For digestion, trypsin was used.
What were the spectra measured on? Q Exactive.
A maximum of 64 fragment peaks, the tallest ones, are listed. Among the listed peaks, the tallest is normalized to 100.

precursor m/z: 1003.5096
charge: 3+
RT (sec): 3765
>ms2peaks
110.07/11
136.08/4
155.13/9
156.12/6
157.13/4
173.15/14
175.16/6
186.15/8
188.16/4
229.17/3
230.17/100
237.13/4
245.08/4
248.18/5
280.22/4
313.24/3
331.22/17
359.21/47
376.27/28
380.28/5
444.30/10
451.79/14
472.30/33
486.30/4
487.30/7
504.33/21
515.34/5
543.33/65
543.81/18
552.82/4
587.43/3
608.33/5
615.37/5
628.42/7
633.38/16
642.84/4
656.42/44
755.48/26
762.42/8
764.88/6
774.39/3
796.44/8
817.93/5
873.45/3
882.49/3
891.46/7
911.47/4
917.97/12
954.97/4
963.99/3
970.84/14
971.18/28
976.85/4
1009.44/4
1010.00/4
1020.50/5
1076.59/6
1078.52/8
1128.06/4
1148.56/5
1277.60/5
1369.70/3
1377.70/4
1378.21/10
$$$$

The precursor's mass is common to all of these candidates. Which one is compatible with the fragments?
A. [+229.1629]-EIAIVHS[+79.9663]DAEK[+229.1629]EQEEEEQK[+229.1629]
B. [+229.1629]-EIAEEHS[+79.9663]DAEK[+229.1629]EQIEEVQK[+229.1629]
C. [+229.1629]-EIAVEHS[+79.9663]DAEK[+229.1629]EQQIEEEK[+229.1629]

It's A: [+229.1629]-EIAIVHS[+79.9663]DAEK[+229.1629]EQEEEEQK[+229.1629]. Matched b and y ion counts: 15 for A, 5 for B and 4 for C.

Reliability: confident
Peak annotations:
y1 376.27
y2 504.33
y3 633.38
y4 762.42
y5 891.46
y6 1020.50
y7 1148.56
y8 1277.60
y9^2+ 817.93
y11^2+ 917.97
b1 359.21
b2 472.30
b3 543.33
b4 656.42
b5 755.48
y2-17 487.30
y3-18 615.37
y5-18 873.45
y13-98^2+ 1010.00
y14-98^2+ 1078.52
y15-98^2+ 1128.06
b8-98 1076.59
a1 331.22
a2 444.30
a3 515.34
a4 628.42
precursor-98^3+ 970.84
internal VH 237.13
imm. H 110.07
cleaved tag 230.17
precursor-98^3+ isotope 971.18